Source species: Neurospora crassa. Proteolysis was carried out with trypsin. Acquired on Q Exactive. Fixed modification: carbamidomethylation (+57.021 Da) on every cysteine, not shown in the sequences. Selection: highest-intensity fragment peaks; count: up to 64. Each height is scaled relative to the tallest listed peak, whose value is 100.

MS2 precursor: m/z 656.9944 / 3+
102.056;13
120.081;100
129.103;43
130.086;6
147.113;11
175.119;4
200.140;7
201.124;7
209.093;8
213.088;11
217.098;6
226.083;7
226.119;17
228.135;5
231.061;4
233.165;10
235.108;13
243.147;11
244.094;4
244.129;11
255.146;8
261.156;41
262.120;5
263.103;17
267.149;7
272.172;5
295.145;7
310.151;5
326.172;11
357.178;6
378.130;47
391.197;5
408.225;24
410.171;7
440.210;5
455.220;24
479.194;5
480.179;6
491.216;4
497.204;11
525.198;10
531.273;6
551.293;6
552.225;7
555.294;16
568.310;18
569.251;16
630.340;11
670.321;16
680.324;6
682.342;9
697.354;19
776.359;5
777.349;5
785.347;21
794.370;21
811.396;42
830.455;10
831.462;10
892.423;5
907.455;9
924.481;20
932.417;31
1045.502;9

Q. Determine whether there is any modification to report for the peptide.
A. The answer is no.

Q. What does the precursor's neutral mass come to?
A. The value is 1967.961 Da, the product of (m/z − 1.00728) and 3.

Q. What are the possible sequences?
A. KNPDLENLLFDDFFNK, firm, 99%

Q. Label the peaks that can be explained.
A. 147.113: y1; 261.156: y2; 408.225: y3; 555.294: y4; 670.321: y5; 785.347: y6; 932.417: y7; 1045.502: y8; 243.147: b2; 568.310: b5; 697.354: b6; 811.396: b7; 924.481: b8; 129.103: y1-18; 130.086: y1-17; 244.129: y2-17; 391.197: y3-17; 226.119: b2-17; 680.324: b6-17; 794.370: b7-17; 907.455: b8-17; 200.140: int NL-28; 213.088: int PD; 226.083: int EN-18; 228.135: int NL; 231.061: int DD; 235.108: int FD-28; 244.094: int EN; 262.120: int FN; 263.103: int FD; 267.149: int FF-28; 295.145: int FF; 326.172: int PDL; 357.178: int LEN; 378.130: int FDD; 410.171: int DFF; 491.216: int LFDD; 525.198: int FDDF; 682.342: int PDLENL; 102.056: E immonium; 120.081: F immonium

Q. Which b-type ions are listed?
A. b2, b5, b6, b7 and b8.

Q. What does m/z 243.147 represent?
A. The peak at m/z 243.147 comes from b2, that is, the first 2 residues (KN), charge 1+.

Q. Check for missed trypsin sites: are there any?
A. Yes: after K1 (1 in all).